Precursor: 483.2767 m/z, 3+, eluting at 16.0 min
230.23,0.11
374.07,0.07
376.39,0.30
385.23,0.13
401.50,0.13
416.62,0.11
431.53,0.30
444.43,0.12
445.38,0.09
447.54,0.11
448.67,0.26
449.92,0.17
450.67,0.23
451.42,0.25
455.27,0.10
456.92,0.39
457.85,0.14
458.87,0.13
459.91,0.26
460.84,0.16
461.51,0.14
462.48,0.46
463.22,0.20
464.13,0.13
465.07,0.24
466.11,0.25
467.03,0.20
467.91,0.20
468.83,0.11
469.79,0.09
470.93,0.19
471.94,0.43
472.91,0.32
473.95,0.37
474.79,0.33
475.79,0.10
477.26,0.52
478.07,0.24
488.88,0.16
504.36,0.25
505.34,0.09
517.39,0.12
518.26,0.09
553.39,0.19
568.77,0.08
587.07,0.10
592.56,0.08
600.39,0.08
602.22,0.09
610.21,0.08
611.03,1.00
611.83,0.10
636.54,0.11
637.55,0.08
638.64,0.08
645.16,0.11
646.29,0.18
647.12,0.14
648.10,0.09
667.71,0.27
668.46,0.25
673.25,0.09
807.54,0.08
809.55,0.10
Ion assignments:
| m/z | ion |
|---|---|
| 376.39 | y1 |
| 504.36 | y2 |
| 431.53 | y3^2 |
| 488.88 | y4^2 |
| 553.39 | y5^2 |
| 611.03 | y6^2 |
| 477.26 | p-H2O^3 |
| 505.34 | y2 iso1 |
Possible sequences:
- INDEDK[TMT6plex]QK[TMT6plex]: 99%
PTMs: a TMT 6/10/11-plex tag on K6 and a TMT 6/10/11-plex tag on K8; Formula: C56[13C]8H108N14[15N]2O21; Backbone bonds with an ion: 6 of 7; Protein: Heat shock cognate 71 kDa protein (HSPA8, P11142); Residues: 562-569

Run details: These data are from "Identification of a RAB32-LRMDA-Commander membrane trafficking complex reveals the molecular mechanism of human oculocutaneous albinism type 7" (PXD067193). The biological source of the sample is Homo sapiens. Recorded for this sample: material: GFP-trap pulldown from cultured cells; treatment: GFP-trap pull-down; method: TMT 10plex, high-pH fractionated, SPS-MS3, Proteome Discoverer result file. Proteins were proteolysed with trypsin. The data were collected using CID fragmentation. Low-resolution MS/MS; allow 0.5 m/z on fragment masses.